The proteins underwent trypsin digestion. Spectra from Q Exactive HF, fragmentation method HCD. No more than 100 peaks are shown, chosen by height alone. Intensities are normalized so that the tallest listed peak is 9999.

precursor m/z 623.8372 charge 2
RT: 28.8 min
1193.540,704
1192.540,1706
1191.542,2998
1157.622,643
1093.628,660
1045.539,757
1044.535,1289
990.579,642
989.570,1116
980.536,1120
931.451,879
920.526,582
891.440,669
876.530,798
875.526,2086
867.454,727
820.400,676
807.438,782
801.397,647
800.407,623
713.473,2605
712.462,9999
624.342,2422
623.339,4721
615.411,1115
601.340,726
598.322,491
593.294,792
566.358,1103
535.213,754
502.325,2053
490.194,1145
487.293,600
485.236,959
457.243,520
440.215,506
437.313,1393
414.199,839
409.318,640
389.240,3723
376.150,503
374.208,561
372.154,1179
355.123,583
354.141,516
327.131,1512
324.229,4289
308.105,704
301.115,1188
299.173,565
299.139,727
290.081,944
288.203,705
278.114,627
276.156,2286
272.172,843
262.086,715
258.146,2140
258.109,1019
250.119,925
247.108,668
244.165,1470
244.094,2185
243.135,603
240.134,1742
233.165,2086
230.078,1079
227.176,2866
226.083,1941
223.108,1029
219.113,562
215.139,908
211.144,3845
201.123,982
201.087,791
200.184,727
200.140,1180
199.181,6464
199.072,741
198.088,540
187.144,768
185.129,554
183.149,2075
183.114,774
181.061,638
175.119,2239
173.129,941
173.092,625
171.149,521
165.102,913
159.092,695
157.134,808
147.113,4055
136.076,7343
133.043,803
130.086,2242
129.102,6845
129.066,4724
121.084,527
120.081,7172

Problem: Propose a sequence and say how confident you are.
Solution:
* GAENYPLIIEK - confident

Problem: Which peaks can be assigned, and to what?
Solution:
b2 129.07
y1-H2O 129.10
y1-NH3 130.09
immonium Y 136.08
y1 147.11
b3 258.11
y2-H2O 258.15
y2 276.16
int PLI 324.23
b4-H2O 354.14
b4-NH3 355.12
b4 372.15
int YPL 374.21
y3 389.24
int PLII 437.31
int YPLI 487.29
y4 502.33
b5 535.21
int PLIIE 566.36
y5 615.41
y6 712.46
y7 875.53
y7 iso1 876.53
y8 989.57
y8 iso1 990.58

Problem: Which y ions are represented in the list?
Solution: y1, y2, y3, y4, y5, y6, y7 and y8.

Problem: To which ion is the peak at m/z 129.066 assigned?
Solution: Peak at m/z 129.066, assigned b2: the first 2 residues (GA), charge 1+.

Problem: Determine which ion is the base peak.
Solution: That peak, m/z 712.462, is y6: the last 6 residues (PLIIEK), charge 1+.